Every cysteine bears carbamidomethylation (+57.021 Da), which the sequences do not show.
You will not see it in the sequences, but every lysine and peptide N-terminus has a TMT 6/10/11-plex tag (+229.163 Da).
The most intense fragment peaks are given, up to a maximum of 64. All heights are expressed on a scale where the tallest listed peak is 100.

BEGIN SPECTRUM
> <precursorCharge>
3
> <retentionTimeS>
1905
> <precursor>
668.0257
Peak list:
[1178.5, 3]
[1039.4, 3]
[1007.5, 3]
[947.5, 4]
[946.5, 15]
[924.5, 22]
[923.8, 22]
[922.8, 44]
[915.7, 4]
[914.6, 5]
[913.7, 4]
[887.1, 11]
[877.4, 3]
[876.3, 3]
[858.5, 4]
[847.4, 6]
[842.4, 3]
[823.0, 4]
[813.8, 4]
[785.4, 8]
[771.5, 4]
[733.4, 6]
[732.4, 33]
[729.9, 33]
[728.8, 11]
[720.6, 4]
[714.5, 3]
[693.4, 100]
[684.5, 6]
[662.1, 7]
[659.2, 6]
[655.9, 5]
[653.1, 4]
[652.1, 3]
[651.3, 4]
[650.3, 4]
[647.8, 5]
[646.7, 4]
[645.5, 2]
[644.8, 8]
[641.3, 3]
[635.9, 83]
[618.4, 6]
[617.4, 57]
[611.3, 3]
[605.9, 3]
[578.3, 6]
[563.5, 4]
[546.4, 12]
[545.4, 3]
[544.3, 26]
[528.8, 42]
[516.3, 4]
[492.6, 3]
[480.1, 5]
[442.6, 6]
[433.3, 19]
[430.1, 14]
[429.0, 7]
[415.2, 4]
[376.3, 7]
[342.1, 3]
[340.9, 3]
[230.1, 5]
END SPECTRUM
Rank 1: GQEPSRGDVDDALGK (0.99)
Formula: C78[13C]8H142N22[15N]2O30 | Calculated mass: 2001.0533 Da | Intensity explained: 69% | Bond coverage: 10 of 14 | Taxon: Homo sapiens | Measured neutral mass: 2001.055 Da
Explained peaks: b11^2+ = 693.4 | b10^2+ = 635.9 | y4 = 617.4 | b8^2+ = 528.8 | y12^2+ = 729.9 | y5 = 732.4 | b3 = 544.3 | b7-NH3 = 924.5 | y2 = 433.3 | y7 = 946.5 | y3 = 546.4 | b12^2+ = 728.8 | b13^2+ or y13-H2O^2+ = 785.4 | y1 = 376.3 | y4 isotope = 618.4 | y6 = 847.4 | b9^2+ = 578.3 | y5 isotope = 733.4 | a3 = 516.3 | b14^2+ = 813.8 | y14^2+ = 858.5 | y7 isotope = 947.5 | b3 isotope = 545.4 | b4 = 641.3 | y5-H2O = 714.5

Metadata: organism=Homo sapiens. Proteolysis was carried out with trypsin. Instrument = Orbitrap Fusion Lumos; fragmentation = CID. Expect fragment mass errors of up to 0.5 m/z.